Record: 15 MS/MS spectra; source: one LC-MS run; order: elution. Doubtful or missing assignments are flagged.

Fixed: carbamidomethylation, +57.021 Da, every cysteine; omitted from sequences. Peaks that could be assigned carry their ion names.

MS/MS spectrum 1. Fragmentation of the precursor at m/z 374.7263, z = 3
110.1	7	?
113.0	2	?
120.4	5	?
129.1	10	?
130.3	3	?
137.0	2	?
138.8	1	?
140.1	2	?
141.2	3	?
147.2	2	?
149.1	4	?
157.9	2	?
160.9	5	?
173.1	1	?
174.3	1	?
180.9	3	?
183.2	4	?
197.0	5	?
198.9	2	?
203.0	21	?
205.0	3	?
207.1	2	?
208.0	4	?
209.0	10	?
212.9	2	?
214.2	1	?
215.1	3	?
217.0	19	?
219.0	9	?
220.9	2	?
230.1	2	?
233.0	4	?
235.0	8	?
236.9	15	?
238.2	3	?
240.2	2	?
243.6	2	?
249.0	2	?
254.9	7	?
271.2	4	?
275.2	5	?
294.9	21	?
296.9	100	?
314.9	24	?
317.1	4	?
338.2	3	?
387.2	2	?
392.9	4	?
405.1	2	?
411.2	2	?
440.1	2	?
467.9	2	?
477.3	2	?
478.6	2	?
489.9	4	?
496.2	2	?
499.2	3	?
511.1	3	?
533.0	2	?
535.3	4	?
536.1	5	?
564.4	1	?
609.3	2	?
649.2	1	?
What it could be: no peptide assigned

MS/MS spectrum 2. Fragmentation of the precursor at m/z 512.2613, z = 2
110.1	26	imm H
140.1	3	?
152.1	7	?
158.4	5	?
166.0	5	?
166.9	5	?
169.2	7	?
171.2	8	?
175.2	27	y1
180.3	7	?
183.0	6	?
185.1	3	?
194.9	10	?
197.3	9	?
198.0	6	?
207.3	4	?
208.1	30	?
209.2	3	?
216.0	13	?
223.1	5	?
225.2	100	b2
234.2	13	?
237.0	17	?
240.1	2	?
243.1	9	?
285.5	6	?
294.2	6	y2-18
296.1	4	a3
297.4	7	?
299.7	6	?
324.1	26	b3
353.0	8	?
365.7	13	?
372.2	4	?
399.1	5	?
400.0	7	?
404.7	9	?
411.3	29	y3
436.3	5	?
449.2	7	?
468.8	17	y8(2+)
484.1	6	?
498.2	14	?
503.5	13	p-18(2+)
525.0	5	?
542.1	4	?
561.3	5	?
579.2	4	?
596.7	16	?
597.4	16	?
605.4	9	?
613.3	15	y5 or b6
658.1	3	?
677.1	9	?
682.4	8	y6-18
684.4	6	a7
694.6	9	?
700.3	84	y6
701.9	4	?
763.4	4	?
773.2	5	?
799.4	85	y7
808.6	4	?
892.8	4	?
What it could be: {"SHVSMAVHR": "confident, 99%"}
Calculated monoisotopic mass: 1022.5080 Da; Intensity explained: 54%

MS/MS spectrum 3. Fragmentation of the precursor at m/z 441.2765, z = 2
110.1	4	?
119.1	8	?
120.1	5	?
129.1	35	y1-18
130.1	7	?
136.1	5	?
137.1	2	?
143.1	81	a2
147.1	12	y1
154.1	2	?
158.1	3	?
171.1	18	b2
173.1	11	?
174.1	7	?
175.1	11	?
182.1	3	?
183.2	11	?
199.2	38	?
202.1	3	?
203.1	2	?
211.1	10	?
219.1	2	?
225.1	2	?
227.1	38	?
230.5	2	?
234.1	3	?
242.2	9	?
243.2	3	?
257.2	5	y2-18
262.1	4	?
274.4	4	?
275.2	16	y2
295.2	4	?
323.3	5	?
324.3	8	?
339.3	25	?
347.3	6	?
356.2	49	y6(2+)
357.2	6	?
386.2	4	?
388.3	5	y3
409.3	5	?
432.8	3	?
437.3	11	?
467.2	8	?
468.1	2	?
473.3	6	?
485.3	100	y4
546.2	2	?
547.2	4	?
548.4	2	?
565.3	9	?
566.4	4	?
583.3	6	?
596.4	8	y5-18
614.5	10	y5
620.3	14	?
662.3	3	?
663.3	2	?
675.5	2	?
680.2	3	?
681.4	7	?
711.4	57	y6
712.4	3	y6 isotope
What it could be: {"AVPEPLKK": "confident, 99%"}
Calculated monoisotopic mass: 880.5382 Da; Intensity explained: 53%

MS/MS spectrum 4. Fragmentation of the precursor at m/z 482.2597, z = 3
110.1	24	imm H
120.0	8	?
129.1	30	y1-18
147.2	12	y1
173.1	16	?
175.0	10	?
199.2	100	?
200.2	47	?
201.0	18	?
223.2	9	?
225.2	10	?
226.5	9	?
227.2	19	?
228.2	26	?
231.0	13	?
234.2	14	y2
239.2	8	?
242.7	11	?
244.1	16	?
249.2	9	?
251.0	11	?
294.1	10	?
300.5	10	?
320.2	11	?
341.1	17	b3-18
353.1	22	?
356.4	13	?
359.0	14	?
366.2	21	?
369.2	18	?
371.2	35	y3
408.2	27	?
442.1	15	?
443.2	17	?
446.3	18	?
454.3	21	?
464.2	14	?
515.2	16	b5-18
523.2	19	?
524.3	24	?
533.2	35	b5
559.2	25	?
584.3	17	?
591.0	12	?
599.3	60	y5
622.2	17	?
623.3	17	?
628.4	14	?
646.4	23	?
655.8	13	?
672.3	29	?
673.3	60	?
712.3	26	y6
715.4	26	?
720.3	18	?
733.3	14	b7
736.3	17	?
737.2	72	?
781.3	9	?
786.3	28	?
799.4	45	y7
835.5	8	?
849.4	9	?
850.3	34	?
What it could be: {"KTESSLSLDIHSK": "confident, 99%"}
Calculated monoisotopic mass: 1443.7569 Da; Intensity explained: 24%

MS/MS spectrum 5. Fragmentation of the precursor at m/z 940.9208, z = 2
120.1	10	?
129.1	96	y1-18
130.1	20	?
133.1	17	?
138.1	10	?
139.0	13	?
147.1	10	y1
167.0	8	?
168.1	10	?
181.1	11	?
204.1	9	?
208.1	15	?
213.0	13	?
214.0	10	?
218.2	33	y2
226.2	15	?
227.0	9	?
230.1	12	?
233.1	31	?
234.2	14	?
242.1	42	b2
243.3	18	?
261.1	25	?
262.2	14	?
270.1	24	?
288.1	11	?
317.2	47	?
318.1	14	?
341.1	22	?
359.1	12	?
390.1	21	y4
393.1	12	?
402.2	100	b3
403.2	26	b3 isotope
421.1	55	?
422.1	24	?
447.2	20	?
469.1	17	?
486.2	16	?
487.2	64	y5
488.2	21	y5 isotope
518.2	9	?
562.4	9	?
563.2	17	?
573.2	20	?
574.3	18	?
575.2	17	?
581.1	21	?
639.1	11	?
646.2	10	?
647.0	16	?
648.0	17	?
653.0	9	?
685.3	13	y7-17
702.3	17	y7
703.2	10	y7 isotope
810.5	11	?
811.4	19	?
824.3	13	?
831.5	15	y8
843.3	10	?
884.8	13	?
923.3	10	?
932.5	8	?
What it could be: {"LKCPYCPMEQSPGDAK": "confident, 99%"}
Calculated monoisotopic mass: 1879.8267 Da; Intensity explained: 36%

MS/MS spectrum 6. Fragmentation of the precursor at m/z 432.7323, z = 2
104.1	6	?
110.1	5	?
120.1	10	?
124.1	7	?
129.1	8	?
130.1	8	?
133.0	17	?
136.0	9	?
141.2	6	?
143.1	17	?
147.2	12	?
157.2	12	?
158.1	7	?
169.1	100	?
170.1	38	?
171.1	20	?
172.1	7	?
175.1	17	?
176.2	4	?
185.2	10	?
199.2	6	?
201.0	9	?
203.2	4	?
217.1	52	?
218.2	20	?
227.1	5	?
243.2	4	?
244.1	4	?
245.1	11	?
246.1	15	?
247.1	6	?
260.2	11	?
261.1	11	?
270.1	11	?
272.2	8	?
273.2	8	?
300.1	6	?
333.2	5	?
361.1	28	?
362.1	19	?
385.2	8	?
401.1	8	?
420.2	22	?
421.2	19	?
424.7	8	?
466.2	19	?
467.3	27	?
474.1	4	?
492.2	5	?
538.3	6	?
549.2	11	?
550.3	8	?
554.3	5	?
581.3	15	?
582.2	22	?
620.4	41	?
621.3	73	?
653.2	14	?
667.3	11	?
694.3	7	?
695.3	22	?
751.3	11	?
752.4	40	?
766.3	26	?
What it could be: unassigned

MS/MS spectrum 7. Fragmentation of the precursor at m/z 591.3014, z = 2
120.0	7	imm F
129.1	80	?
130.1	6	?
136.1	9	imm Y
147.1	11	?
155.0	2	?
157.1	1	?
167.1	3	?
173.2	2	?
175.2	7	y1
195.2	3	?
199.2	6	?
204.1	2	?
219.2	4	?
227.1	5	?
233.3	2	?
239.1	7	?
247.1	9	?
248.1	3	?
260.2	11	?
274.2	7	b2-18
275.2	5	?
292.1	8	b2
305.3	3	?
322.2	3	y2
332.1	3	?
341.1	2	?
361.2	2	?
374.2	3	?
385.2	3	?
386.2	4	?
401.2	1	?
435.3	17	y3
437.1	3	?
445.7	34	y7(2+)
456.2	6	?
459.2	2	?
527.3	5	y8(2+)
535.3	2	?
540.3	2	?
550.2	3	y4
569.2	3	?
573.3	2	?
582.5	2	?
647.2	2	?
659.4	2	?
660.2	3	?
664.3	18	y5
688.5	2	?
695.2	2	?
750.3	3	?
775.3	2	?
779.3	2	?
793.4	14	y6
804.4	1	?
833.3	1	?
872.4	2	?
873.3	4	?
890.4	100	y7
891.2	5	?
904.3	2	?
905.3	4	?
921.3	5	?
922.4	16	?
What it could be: {"KYPENDLFR": "confident, 99%"}
Calculated monoisotopic mass: 1180.5877 Da; Intensity explained: 47%

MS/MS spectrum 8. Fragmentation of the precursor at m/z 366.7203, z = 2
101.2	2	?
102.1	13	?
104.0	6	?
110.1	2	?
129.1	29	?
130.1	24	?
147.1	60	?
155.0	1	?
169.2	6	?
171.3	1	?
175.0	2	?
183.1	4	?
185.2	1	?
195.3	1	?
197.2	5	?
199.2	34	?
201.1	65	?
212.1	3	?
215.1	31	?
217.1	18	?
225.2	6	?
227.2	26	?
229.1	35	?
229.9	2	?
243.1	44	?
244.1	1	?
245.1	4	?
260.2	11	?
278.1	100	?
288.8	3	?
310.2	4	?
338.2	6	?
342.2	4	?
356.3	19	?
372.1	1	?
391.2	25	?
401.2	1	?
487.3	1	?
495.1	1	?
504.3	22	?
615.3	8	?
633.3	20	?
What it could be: no peptide assigned

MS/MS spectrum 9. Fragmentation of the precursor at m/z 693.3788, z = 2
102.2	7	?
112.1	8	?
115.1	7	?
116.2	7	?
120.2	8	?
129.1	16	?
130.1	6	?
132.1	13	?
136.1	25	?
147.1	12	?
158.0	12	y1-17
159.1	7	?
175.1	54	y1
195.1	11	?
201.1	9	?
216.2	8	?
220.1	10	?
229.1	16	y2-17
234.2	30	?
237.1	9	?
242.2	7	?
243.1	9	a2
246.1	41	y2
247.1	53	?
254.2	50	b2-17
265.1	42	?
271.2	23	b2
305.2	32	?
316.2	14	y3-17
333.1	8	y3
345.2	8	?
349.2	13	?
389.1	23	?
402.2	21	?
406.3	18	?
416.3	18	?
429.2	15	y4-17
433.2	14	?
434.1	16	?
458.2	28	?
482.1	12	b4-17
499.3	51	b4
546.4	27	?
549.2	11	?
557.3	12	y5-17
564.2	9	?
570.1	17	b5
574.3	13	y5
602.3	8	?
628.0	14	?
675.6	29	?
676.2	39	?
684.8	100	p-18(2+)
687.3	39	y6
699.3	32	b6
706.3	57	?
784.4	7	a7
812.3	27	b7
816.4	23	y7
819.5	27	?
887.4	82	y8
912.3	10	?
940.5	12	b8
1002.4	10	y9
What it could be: {"NRLDAELQLSAR": "confident, 99%"}
Calculated monoisotopic mass: 1384.7423 Da; Intensity explained: 49%

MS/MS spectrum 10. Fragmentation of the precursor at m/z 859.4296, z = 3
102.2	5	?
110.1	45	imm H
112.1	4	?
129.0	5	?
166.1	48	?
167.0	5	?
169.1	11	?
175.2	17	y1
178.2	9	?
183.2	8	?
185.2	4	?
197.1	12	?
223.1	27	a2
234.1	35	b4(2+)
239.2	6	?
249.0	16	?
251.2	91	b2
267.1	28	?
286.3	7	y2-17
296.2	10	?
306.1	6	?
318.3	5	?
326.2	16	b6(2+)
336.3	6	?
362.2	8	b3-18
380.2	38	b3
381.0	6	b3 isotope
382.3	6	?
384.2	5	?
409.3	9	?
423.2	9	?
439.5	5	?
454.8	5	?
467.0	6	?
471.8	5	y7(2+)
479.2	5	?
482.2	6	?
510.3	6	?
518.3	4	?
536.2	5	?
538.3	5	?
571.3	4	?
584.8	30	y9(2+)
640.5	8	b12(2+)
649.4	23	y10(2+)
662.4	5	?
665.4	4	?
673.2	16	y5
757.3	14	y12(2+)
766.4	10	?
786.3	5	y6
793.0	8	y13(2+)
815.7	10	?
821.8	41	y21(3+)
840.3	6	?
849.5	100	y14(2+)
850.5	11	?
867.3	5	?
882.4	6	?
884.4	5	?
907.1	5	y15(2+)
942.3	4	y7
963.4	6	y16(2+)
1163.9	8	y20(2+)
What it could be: {"IHESSPLDLASEEPERLPCLQR": "confident, 99%"}
Calculated monoisotopic mass: 2575.2701 Da; Intensity explained: 63%

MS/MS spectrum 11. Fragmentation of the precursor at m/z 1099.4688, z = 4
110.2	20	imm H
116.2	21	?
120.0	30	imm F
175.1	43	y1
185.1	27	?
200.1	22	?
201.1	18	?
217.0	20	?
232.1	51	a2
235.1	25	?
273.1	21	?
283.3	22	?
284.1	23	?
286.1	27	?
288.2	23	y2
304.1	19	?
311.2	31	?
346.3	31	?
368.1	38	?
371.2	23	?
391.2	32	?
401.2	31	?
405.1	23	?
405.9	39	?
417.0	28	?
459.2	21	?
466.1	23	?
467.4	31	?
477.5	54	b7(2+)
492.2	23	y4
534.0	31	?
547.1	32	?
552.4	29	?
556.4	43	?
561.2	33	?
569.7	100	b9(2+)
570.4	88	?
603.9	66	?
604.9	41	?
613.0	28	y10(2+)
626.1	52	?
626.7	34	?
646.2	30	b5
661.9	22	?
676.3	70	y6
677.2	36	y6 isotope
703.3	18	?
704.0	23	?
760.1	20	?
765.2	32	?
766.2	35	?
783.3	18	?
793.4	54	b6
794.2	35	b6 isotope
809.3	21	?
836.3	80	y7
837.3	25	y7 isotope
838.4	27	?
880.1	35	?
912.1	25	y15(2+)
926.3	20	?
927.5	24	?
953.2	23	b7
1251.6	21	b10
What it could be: {"CVDRDFCANILSAESSDSEGFVIHDGECMQECPSGFIR": "fairly confident, 90%"}
Calculated monoisotopic mass: 4393.8443 Da; Intensity explained: 37%

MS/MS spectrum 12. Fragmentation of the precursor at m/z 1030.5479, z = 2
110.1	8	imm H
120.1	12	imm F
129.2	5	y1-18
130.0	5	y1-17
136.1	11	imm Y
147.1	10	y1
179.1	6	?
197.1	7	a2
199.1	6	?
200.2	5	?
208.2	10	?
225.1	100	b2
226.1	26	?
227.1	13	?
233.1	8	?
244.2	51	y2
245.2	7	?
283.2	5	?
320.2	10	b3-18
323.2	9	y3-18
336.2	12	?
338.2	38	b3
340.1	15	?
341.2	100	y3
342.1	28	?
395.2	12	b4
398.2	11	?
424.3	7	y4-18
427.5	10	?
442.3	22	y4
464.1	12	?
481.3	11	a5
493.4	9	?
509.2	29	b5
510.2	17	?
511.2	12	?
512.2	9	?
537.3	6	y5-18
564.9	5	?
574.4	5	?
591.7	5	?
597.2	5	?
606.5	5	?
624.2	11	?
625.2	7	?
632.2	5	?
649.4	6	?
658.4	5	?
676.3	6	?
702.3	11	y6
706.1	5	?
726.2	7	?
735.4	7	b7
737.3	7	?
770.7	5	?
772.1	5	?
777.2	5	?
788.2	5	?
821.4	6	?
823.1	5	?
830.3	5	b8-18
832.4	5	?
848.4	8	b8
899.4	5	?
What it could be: {"SHLGNPELSFYLFITPPK": "confident, 99%"}
Calculated monoisotopic mass: 2059.0779 Da; Intensity explained: 58%

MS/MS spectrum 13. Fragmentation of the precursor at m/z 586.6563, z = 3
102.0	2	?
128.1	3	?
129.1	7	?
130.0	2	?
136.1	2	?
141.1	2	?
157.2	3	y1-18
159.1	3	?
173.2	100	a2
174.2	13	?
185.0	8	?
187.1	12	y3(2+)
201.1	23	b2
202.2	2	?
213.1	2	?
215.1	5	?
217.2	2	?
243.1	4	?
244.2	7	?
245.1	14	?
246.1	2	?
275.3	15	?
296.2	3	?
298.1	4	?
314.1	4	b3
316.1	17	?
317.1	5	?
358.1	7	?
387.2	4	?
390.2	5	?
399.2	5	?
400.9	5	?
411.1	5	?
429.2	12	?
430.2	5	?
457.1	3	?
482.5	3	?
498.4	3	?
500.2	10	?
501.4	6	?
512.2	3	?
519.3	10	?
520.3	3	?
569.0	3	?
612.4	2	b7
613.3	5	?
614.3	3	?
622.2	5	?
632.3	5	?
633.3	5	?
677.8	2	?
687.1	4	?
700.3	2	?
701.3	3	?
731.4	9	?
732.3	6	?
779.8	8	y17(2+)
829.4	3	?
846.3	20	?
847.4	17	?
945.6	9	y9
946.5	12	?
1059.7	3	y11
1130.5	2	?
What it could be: {"LSLVAGASGGASPVAFTPR": "doubtful, 35%"}

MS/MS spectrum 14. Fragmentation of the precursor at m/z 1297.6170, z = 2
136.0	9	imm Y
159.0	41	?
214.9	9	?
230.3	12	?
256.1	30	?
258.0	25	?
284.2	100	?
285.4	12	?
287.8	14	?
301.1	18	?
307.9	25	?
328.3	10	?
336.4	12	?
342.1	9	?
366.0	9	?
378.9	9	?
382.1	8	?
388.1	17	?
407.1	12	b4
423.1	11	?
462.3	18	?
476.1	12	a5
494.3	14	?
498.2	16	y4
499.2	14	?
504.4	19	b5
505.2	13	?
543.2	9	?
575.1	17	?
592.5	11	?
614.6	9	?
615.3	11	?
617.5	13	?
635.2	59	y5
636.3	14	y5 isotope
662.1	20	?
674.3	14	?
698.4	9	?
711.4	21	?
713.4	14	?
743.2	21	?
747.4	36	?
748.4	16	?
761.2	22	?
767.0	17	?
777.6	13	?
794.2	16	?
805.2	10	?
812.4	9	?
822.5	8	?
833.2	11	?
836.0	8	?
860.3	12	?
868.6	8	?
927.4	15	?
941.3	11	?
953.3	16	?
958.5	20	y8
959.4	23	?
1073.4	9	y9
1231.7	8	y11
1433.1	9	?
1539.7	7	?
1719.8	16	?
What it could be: {"VSGYPWWPCMVSADPLLHSYTK": "fairly confident, 90%"}
Calculated monoisotopic mass: 2593.2134 Da; Intensity explained: 17%

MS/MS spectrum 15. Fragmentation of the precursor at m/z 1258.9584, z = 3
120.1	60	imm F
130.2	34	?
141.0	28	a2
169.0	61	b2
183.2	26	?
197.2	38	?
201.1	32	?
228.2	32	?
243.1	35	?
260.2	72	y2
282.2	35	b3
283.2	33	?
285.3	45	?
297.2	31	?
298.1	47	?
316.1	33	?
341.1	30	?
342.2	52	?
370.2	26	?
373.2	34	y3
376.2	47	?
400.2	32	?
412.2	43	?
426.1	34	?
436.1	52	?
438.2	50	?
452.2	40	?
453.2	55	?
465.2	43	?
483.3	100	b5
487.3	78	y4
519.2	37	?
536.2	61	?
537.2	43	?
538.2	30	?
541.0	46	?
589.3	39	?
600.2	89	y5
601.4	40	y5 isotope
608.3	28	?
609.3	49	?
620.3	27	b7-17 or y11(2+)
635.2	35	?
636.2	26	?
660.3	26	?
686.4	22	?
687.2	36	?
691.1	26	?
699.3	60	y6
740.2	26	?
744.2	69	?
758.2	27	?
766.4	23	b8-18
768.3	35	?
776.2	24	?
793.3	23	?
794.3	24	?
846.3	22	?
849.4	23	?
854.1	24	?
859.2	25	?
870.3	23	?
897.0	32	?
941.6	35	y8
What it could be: {"APISNPGM[Oxidation]SEAGNFGGNSFMPANGLTVAQNQVLNLIK": "tentative, 45%", "APISNPGMSEAGNFGGNSFM[Oxidation]PANGLTVAQNQVLNLIK": "tentative, 40%"}

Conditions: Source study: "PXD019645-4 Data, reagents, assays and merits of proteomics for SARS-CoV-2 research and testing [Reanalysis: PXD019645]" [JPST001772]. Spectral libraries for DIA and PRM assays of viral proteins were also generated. Enzyme: trypsin. Acquisition was done on Orbitrap Fusion Lumos. The fragment scans are low resolution (about ±0.5 m/z).